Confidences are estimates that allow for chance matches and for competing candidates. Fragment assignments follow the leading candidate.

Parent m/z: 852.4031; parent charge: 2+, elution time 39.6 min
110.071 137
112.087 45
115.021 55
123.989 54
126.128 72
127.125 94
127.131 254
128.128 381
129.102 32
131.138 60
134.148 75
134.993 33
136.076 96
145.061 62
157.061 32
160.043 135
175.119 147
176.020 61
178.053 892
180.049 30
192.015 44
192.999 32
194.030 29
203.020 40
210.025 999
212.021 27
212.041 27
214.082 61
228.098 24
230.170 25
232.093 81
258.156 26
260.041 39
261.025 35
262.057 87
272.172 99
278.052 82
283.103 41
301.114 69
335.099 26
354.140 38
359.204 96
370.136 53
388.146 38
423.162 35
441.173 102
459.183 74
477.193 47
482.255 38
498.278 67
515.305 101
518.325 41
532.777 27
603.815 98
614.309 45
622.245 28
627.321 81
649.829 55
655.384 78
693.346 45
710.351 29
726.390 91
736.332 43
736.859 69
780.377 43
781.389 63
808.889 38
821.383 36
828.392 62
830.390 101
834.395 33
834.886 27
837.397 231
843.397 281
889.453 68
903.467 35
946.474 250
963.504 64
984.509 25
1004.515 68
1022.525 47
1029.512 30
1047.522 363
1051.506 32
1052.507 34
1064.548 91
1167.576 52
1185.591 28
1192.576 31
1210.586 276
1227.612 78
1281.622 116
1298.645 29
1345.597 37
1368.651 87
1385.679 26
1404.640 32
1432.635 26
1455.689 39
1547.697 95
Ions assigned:
y1: 175.119
y2: 272.172
y3: 359.204
y4: 515.305
y8: 963.504
y8++: 482.255
y9: 1064.548
y9++: 532.777
y10: 1227.612
y10++: 614.309
y11: 1298.645
y11++: 649.829
y12: 1385.679
y12++: 693.346
y13++: 736.859
y14++: 780.377
y15++: 808.889
b2: 145.061
b3: 232.093
b6: 477.193
b13: 1345.597
b14: 1432.635
y4-NH3: 498.278
y5-NH3: 627.321
y6-NH3: 726.390
y7-NH3: 889.453
y8-NH3: 946.474
y9-NH3: 1047.522
y10-NH3: 1210.586
y11-NH3: 1281.622
y12-NH3: 1368.651
y13-NH3: 1455.689
b3-H2O: 214.082
b4-H2O: 301.114
b5-H2O: 388.146
b6-H2O: 459.183
b7-H2O: 622.245
a14: 1404.640
precursor-H2O++: 843.397
imm. R-NH3: 112.087
imm. Y: 136.076
Putative peptide: SGSSSAYTGYVERSPR 0.99
PTMs: none | Calculated mass: 1702.7911 Da | Mass error: +0.3 ppm | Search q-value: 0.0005 | Protein: Microsomal triglyceride transfer protein large subunit (Mttp, O08601) | Species: Mus musculus

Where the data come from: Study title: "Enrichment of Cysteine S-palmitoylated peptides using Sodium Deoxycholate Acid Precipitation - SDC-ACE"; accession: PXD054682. The study covers Acyrthosiphon pisum and Mus musculus. Sample details: material: tissue membrane protein fraction (pooled TMT mix of six tissues); tmt channels: kidney, heart, brain, liver, brown adipose tissue, white adipose tissue (2 replicates each), tissue mixture; extract: SDC-ACE enriched de-palmitoylated peptides; method: TMTpro labelling, high pH RP fractionation, Orbitrap Exploris 480, HCD; fraction: high pH fraction 03. Proteolysis was carried out with trypsin. Precursor fragmentation: HCD.